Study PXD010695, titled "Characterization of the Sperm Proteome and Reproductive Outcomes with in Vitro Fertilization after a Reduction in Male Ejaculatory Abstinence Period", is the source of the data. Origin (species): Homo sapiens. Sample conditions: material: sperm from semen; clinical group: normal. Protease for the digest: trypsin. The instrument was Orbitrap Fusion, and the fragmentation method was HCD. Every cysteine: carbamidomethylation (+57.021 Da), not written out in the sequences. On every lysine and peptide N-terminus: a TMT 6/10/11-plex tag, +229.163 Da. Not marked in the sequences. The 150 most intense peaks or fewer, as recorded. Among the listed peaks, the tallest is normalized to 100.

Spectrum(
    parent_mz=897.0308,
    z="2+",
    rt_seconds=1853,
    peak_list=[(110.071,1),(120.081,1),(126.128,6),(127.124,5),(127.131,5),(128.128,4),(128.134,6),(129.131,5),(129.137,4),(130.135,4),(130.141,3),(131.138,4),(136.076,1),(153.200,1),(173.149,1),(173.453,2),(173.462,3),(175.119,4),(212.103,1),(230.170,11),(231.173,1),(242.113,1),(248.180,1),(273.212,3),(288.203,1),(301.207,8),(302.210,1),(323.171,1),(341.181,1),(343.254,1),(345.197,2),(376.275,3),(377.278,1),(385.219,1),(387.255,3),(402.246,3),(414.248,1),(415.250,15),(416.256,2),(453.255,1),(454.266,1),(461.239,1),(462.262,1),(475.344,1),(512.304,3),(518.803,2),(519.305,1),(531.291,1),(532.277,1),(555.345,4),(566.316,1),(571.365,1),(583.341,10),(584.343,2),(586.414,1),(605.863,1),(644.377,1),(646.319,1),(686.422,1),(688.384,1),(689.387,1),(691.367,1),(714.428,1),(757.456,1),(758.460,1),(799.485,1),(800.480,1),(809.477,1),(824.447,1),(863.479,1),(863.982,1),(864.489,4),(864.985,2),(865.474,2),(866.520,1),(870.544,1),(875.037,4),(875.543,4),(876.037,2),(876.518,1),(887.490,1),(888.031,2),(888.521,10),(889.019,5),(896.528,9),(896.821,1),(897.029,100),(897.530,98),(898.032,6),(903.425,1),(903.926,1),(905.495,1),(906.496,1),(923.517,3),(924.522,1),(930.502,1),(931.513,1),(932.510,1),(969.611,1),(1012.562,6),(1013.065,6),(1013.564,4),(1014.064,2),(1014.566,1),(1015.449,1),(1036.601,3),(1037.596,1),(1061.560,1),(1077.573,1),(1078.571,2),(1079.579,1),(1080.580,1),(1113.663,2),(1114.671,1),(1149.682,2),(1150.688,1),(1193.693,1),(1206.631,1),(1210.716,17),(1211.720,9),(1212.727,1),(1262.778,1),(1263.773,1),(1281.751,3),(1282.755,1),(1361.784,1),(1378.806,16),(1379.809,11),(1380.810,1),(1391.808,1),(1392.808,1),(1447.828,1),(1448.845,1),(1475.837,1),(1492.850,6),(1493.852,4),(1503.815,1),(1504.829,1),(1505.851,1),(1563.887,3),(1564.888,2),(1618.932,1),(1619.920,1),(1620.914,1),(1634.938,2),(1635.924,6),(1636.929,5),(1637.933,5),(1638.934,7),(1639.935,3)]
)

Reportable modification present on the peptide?
No modification to report.

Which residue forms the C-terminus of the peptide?
Arginine (R)

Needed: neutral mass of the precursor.
The value is 1792.047 Da, the product of (m/z − 1.00728) and 2.

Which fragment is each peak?
126.128 reporter ion | 127.124 reporter ion | 127.131 reporter ion | 128.128 reporter ion | 128.134 reporter ion | 129.131 reporter ion | 129.137 reporter ion | 130.135 reporter ion | 130.141 reporter ion | 131.138 reporter ion | 175.119 y1 | 212.103 internal NP | 230.170 tag ion | 231.173 tag ion isotope | 242.113 internal PGS | 273.212 a1 | 288.203 y2 | 301.207 b1 | 302.210 b1 isotope | 323.171 internal PAPG | 341.181 internal PGSV | 385.219 y3-NH3 | 387.255 a2 | 402.246 y3 | 415.250 b2 | 416.256 b2 isotope | 454.266 internal PGSVI | 512.304 b3 | 531.291 y4 | 555.345 a4 | 566.316 b4-NH3 | 583.341 b4 | 584.343 b4 isotope | 605.863 y11^2+ | 644.377 y5 | 757.456 y6 | 758.460 y6 isotope | 824.447 b7 | 870.544 y7 | 888.031 prec-H2O^2+ | 888.521 prec-NH3^2+ | 889.019 prec-NH3^2+ isotope | 897.029 prec^2+ | 897.530 prec^2+ isotope | 898.032 prec^2+ 2nd isotope | 905.495 b8-H2O | 906.496 b8-NH3 | 923.517 b8 | 924.522 b8 isotope | 969.611 y8 | 1036.601 b9 | 1037.596 b9 isotope | 1113.663 y10 | 1114.671 y10 isotope | 1149.682 b10 | 1150.688 b10 isotope | 1193.693 y11-NH3 | 1210.716 y11 | 1211.720 y11 isotope | 1212.727 y11 2nd isotope | 1262.778 b11 | 1263.773 b11 isotope | 1281.751 y12 | 1282.755 y12 isotope | 1361.784 y13-NH3 | 1378.806 y13 | 1379.809 y13 isotope | 1380.810 y13 2nd isotope | 1391.808 b12 | 1392.808 b12 isotope | 1475.837 y14-NH3 | 1492.850 y14 | 1493.852 y14 isotope | 1505.851 b13 | 1618.932 b14

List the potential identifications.
ANPAPGSVILLENLR (0.99)

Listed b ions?
b1, b2, b3, b4, b7, b8, b9, b10, b11, b12, b13 and b14.

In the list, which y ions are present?
y1, y2, y3, y4, y5, y6, y7, y8, y10, y11, y12, y13 and y14.

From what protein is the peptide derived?
Phosphoglycerate kinase 2 (PGK2, P07205), residues 109 to 123.

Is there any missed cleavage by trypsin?
None were missed.